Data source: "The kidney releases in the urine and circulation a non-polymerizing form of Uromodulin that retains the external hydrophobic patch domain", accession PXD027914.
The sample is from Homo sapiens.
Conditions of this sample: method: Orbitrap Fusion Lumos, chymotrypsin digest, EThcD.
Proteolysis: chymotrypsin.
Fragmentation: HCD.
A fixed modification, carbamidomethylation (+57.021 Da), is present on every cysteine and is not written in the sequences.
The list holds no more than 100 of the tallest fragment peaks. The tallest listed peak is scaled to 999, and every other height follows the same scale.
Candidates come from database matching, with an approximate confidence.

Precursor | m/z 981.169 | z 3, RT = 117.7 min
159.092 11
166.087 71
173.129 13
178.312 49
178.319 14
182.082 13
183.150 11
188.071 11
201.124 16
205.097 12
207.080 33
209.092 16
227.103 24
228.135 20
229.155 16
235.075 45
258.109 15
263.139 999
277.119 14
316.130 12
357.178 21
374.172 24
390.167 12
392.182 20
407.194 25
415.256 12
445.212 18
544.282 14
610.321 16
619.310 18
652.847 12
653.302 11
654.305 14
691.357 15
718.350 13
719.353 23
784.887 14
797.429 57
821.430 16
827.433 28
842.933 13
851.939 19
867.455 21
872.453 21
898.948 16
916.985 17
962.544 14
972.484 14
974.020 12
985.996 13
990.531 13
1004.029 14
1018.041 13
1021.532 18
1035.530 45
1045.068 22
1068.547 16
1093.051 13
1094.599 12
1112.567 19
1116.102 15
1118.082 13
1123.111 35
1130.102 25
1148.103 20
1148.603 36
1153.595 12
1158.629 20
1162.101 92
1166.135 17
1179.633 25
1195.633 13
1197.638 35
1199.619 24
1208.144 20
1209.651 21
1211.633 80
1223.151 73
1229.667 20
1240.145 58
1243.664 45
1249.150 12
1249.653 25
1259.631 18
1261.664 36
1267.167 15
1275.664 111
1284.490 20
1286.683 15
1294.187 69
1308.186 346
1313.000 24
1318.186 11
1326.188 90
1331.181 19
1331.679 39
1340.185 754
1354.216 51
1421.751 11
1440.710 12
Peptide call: M[Oxidation]SPIVTISREEGLCQPRVPGVVGAEPF
ID confidence: 99%
Mods: oxidation on M1; Formula: C128H209N35O40S2; Matched intensity: 62%; Bond coverage: 13 of 26; Species: Homo sapiens
Identified fragments: 166.087 is y1, 173.129 is internal VT-CO, 201.124 is internal VT, 207.080 is a2, 209.092 is internal EP-H2O, 227.103 is internal EP, 228.135 is internal VGA, 235.075 is b2, 258.109 is internal GAE, 263.139 is y2, 357.178 is internal VGAE, 374.172 is y3-H2O, 392.182 is y3, 445.212 is b4, 544.282 is b5, 619.310 is y6, 827.433 is b8-H2O, 872.453 is y9, 985.996 is b17++, 1035.530 is b18++, 1112.567 is b20++, 1153.595 is b21-NH3++, 1162.101 is b21++, 1195.633 is b11-CH4SO, 1199.619 is y22++, 1211.633 is b22++, 1240.145 is b23++, 1249.150 is y23++, 1249.653 is y23++ isotope, 1259.631 is b11, 1275.664 is b24++, 1331.181 is b25-H2O++, 1331.679 is b25-NH3++, 1340.185 is b25++, 1354.216 is y25++